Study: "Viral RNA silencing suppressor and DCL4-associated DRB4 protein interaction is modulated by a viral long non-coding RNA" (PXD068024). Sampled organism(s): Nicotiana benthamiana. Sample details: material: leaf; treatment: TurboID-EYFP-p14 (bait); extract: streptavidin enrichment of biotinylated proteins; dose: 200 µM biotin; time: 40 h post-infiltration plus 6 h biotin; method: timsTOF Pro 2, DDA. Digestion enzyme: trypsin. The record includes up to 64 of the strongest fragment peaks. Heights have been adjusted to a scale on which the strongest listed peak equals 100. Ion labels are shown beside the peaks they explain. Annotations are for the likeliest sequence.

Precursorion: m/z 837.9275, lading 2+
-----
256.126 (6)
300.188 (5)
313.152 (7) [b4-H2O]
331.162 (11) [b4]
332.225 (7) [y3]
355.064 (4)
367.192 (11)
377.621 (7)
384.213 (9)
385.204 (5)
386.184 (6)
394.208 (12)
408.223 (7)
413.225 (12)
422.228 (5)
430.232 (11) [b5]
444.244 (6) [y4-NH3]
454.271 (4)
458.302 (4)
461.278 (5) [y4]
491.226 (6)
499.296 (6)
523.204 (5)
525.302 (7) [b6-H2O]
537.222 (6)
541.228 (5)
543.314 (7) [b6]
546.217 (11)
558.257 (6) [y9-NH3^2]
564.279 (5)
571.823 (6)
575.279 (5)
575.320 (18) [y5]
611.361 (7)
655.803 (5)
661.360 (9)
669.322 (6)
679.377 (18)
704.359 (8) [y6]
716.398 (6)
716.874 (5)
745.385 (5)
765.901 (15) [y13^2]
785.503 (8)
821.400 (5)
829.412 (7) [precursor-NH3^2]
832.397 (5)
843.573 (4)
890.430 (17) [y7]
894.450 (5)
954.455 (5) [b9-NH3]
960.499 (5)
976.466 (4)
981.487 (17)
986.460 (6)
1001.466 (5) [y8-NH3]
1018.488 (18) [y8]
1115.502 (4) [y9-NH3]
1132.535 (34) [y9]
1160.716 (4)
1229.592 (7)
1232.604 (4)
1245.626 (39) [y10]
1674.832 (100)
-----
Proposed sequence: GSVSVLNQWENEGKK (0.99)
Molecular formula: C72H115N21O25
Calculated mass: 1673.8373 Da
Error: +1.9 ppm
Share of listed intensity explained: 38%
Bond coverage: 10 of 14